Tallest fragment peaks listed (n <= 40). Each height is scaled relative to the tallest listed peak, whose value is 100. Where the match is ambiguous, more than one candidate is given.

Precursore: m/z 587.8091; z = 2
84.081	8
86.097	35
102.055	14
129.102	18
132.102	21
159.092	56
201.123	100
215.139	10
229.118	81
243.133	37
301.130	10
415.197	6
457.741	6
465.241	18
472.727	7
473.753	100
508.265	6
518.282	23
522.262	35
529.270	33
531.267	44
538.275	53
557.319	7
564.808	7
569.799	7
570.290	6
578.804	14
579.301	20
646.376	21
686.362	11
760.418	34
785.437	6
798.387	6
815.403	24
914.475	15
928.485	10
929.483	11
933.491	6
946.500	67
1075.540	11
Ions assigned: 84.081: K-NH3 immonium | 86.097: L/I immonium | 102.055: E immonium | 132.102: y1 | 159.092: W immonium | 201.123: a2 | 229.118: b2 | 243.133: y2-H2O | 301.130: int(WN) | 415.197: b3 | 457.741: b7 2+ | 465.241: y7-NH3 2+ | 473.753: y7 2+ | 518.282: y4 | 522.262: b8 2+ | 529.270: y8-H2O 2+ | 538.275: y8 2+ | 557.319: int(WNKK) | 578.804: parent-H2O 2+ | 579.301: parent-NH3 2+ | 646.376: y5 | 760.418: y6 | 785.437: b6 | 914.475: b7 | 928.485: y7-H2O | 929.483: y7-H2O M+1 | 946.500: y7 | 1075.540: y8
Assignment: VEWNKKEEL
Conf.: confident
Chemical formula: C53H83N13O17 | Error: +0.6 ppm | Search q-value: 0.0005 | Observed mass: 1173.604 Da

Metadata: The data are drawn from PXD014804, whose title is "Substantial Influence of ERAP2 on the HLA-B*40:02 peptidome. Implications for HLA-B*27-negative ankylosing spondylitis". Sample: Homo sapiens. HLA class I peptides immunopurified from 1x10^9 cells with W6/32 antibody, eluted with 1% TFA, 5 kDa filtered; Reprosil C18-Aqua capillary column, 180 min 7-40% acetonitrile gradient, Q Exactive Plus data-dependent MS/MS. Experimental condition: strain: HMy2.C1R transfected with HLA-B*40:02; material: B lymphoblastoid cells; extract: HLA class I-bound peptides (W6/32 immunoaffinity, acid elution). There was no protease digestion in this experiment. Spectra were acquired by HCD fragmentation.